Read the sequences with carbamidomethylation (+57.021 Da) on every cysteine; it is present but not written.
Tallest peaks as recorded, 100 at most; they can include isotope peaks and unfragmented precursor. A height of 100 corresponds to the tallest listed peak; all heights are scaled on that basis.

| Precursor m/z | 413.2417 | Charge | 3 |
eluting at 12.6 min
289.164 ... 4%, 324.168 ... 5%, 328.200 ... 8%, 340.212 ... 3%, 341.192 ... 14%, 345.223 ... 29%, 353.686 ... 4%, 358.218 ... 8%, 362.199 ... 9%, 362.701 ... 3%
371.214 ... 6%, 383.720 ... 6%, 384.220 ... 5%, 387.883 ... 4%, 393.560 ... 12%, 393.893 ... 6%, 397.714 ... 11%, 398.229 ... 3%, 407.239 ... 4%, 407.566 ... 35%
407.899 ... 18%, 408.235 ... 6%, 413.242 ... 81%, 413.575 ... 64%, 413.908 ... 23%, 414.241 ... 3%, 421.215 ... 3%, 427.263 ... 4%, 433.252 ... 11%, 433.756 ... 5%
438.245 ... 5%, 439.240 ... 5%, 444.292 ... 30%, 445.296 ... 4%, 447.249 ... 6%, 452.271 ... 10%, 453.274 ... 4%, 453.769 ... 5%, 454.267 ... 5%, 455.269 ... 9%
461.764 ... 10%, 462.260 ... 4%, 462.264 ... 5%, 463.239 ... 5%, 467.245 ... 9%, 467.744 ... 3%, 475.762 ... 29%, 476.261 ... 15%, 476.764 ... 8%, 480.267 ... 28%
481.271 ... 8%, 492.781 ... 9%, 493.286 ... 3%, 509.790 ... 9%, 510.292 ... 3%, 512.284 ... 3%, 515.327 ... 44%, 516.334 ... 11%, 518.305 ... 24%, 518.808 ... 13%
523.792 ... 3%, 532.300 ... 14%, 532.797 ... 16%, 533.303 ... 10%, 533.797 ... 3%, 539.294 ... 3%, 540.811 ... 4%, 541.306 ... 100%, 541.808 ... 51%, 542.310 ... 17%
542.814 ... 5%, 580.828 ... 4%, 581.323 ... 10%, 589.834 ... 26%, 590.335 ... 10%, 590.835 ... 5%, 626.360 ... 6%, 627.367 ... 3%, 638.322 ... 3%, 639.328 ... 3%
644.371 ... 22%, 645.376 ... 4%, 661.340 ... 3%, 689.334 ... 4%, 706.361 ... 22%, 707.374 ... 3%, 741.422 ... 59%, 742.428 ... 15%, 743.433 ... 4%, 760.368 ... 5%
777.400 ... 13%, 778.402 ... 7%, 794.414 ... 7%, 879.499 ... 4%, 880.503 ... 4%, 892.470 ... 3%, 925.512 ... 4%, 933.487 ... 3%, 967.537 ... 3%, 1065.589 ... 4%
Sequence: RPSRPEAVGLR (99%)
Theoretical neutral mass: 1236.7051 Da
Precursor error: -1.5 ppm
Matched intensity: 77%
Precursor neutral mass: 1236.703 Da
Residues whose order the peaks leave open: none
Labelled peaks:
| m/z | ion |
|---|---|
| 289.164 | b5-NH3++ |
| 324.168 | b3-NH3 |
| 328.200 | y3-NH3 |
| 341.192 | b3 |
| 345.223 | y3 |
| 353.686 | b6-NH3++ |
| 362.199 | b6++ |
| 362.701 | b6++ isotope |
| 371.214 | y7++ |
| 397.714 | b7++ |
| 407.239 | precursor-H2O+++ |
| 407.566 | precursor-NH3+++ |
| 407.899 | precursor-NH3+++ isotope |
| 408.235 | precursor-NH3+++ 2nd isotope |
| 413.242 | precursor+++ |
| 413.575 | precursor+++ isotope |
| 413.908 | precursor+++ 2nd isotope |
| 414.241 | precursor+++ 3rd isotope |
| 427.263 | y4-NH3 |
| 438.245 | b8-H2O++ |
| 444.292 | y4 |
| 445.296 | y4 isotope |
| 447.249 | b8++ |
| 467.245 | b9-NH3++ |
| 467.744 | b9-NH3++ isotope |
| 475.762 | b9++ |
| 476.261 | b9++ isotope |
| 476.764 | b9++ 2nd isotope |
| 480.267 | b4-NH3 |
| 481.271 | b4-NH3 isotope |
| 492.781 | y9++ |
| 493.286 | y9++ isotope |
| 515.327 | y5 |
| 516.334 | y5 isotope |
| 523.792 | b10-NH3++ |
| 532.300 | b10++ |
| 532.797 | y10-NH3++ |
| 533.303 | y10-NH3++ isotope |
| 541.306 | y10++ |
| 541.808 | y10++ isotope |
| 542.310 | y10++ 2nd isotope |
| 542.814 | y10++ 3rd isotope |
| 626.360 | y6-H2O |
| 627.367 | y6-H2O isotope |
| 638.322 | int PSRPEA |
| 644.371 | y6 |
| 645.376 | y6 isotope |
| 706.361 | b6-NH3 |
| 741.422 | y7 |
| 742.428 | y7 isotope |
| 743.433 | y7 2nd isotope |
| 777.400 | b7-NH3 |
| 778.402 | b7-NH3 isotope |
| 794.414 | b7 |
| 879.499 | y8-H2O |
| 880.503 | y8-H2O isotope |
| 933.487 | b9-NH3 |
| 967.537 | y9-NH3 |

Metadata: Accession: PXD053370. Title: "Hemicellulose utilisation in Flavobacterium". The sample is from Flavobacterium sp. F52. Proteins were cut into peptides with trypsin. Acquisition instrument: Orbitrap Fusion.